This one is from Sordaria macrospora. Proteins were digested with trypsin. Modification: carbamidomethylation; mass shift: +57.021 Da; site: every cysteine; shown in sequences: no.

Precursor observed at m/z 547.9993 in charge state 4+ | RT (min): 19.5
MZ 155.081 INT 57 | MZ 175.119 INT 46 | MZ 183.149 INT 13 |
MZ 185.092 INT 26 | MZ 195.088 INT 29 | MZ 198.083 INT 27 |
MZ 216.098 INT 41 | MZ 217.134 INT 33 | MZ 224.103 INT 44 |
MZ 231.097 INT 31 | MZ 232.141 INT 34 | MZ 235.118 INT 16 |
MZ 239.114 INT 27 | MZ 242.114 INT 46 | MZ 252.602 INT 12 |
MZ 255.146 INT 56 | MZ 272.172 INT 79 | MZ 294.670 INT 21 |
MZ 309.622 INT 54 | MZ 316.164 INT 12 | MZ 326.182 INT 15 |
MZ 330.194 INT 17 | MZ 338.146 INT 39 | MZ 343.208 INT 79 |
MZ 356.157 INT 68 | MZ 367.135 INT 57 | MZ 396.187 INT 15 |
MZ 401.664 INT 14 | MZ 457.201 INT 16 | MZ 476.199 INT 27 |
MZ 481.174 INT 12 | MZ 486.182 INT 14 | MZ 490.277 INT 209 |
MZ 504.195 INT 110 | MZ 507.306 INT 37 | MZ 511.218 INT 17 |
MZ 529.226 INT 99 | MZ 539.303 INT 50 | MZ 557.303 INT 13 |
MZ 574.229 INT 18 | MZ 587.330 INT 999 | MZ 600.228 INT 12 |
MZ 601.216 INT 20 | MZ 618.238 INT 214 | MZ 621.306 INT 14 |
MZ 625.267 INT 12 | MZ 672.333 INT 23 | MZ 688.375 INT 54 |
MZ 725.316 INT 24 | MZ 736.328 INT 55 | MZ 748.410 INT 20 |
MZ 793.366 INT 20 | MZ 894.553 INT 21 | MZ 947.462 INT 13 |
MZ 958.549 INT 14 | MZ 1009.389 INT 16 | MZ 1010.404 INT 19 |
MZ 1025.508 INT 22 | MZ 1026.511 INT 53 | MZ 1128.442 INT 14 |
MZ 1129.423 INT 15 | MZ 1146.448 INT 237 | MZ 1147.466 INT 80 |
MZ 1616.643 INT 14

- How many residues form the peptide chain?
  It has 21 residues.

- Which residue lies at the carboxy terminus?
  Arginine [R].

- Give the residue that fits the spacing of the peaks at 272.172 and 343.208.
  Delta = 71.036; match: alanine (A) (residue mass 71.037).

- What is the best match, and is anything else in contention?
  HGGDHNPSQTDPGSNTPFAPR
Confidence: near certain
Not ruled out: none in contention

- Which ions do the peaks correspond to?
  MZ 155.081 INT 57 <int(PG)> | MZ 175.119 INT 46 <y1> | MZ 183.149 INT 13 <?> |
MZ 185.092 INT 26 <int(PS)> | MZ 195.088 INT 29 <b2> | MZ 198.083 INT 27 <?> |
MZ 216.098 INT 41 <int(SQ)> | MZ 217.134 INT 33 <?> | MZ 224.103 INT 44 <int(PGS-H2O)> |
MZ 231.097 INT 31 <?> | MZ 232.141 INT 34 <?> | MZ 235.118 INT 16 <?> |
MZ 239.114 INT 27 <?> | MZ 242.114 INT 46 <int(PGS)> | MZ 252.602 INT 12 <b5++> |
MZ 255.146 INT 56 <y2-NH3> | MZ 272.172 INT 79 <y2> | MZ 294.670 INT 21 <?> |
MZ 309.622 INT 54 <b6++> | MZ 316.164 INT 12 <int(PFA)> | MZ 326.182 INT 15 <y3-NH3> |
MZ 330.194 INT 17 <?> | MZ 338.146 INT 39 <?> | MZ 343.208 INT 79 <y3> |
MZ 356.157 INT 68 <int(PGSN)> | MZ 367.135 INT 57 <b4> | MZ 396.187 INT 15 <?> |
MZ 401.664 INT 14 <b8++> | MZ 457.201 INT 16 <int(PGSNT)> | MZ 476.199 INT 27 <a5> |
MZ 481.174 INT 12 <?> | MZ 486.182 INT 14 <b5-H2O> | MZ 490.277 INT 209 <y4> |
MZ 504.195 INT 110 <b5> | MZ 507.306 INT 37 <?> | MZ 511.218 INT 17 <?> |
MZ 529.226 INT 99 <int(PSQTD)> | MZ 539.303 INT 50 <?> | MZ 557.303 INT 13 <?> |
MZ 574.229 INT 18 <?> | MZ 587.330 INT 999 <y5> | MZ 600.228 INT 12 <b6-H2O> |
MZ 601.216 INT 20 <b6-NH3> | MZ 618.238 INT 214 <b6> | MZ 621.306 INT 14 <y12-H2O++> |
MZ 625.267 INT 12 <?> | MZ 672.333 INT 23 <?> | MZ 688.375 INT 54 <y6> |
MZ 725.316 INT 24 <?> | MZ 736.328 INT 55 <?> | MZ 748.410 INT 20 <?> |
MZ 793.366 INT 20 <?> | MZ 894.553 INT 21 <?> | MZ 947.462 INT 13 <?> |
MZ 958.549 INT 14 <?> | MZ 1009.389 INT 16 <?> | MZ 1010.404 INT 19 <?> |
MZ 1025.508 INT 22 <y10-H2O> | MZ 1026.511 INT 53 <y10-NH3> | MZ 1128.442 INT 14 <b11-H2O> |
MZ 1129.423 INT 15 <b11-NH3> | MZ 1146.448 INT 237 <b11> | MZ 1147.466 INT 80 <?> |
MZ 1616.643 INT 14 <?>

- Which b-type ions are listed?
  b2, b4, b5, b6, b8 and b11.

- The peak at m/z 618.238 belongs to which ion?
  At m/z 618.238: b6, corresponding to the first 6 residues (HGGDHN), charge 1+.

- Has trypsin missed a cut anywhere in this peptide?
  None were missed.

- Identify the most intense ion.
  At m/z 587.330 the ion is y5, which denotes the last 5 residues (PFAPR), charge 1+.